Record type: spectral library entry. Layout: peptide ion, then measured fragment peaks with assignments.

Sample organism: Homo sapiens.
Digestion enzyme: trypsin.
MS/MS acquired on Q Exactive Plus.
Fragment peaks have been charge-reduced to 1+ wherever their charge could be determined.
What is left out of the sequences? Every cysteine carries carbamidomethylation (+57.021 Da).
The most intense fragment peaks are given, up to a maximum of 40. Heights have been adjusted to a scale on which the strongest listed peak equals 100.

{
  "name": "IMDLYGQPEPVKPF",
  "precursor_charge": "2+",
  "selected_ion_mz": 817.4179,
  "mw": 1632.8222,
  "ms2": [[129.10, 71], [136.07, 15, "imm Y"], [169.13, 43, "internal PV-CO"], [197.13, 21, "internal PV"], [210.02, 11], [217.14, 37, "a2"], [226.15, 6, "internal KP"], [227.10, 23, "internal PE"], [245.13, 17, "b2"], [247.07, 9, "internal MD"], [249.16, 7, "internal LY-CO"], [259.07, 12], [263.14, 70, "y2"], [277.15, 10, "internal LY"], [324.15, 9, "internal PEP"], [325.22, 82, "internal PVK"], [349.15, 11, "internal YGQ"], [357.17, 6], [360.16, 100, "b3"], [391.23, 29, "y3"], [392.18, 12, "internal DLY"], [395.23, 6], [423.22, 33, "internal PEPV"], [445.25, 10, "a4"], [473.24, 9, "b4"], [478.20, 6], [523.22, 11, "internal MDLY"], [551.32, 32, "internal PEPVK"], [587.35, 33, "y5"], [608.31, 11], [800.43, 6], [813.45, 36, "y7"], [821.38, 6, "b7"], [861.44, 7], [924.48, 7, "y8-NH3"], [998.52, 29, "y9"], [1070.57, 8], [1161.58, 26, "y10"], [1339.70, 6], [1389.70, 19, "y12"]]
}
Chance of being right: 0.99

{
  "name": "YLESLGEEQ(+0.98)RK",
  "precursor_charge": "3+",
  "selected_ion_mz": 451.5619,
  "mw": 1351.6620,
  "ms2": [[102.06, 8, "imm E"], [110.07, 68], [119.05, 6], [120.08, 13], [129.10, 15, "y1-H2O"], [130.09, 7, "y1-NH3"], [134.99, 9], [136.08, 100, "imm Y"], [147.11, 8, "y1"], [173.13, 13], [175.12, 8], [178.05, 8], [199.07, 6], [210.03, 32], [212.02, 8], [215.14, 9, "internal LE-CO"], [223.99, 6], [224.97, 4], [240.97, 6], [241.06, 7], [242.00, 13], [243.13, 8, "internal LE"], [249.16, 26, "a2"], [266.15, 5], [282.15, 5], [303.21, 5, "y2"], [312.16, 6], [353.22, 5], [381.21, 10], [432.26, 8, "y3"], [480.28, 11], [533.30, 9], [561.30, 12, "y4"], [619.27, 10], [641.34, 7], [690.34, 7, "y5"], [747.36, 55, "y6"], [860.45, 16, "y7"], [947.48, 18, "y8"], [1058.51, 11, "y9-H2O"]]
}
Chance of being right: 0.99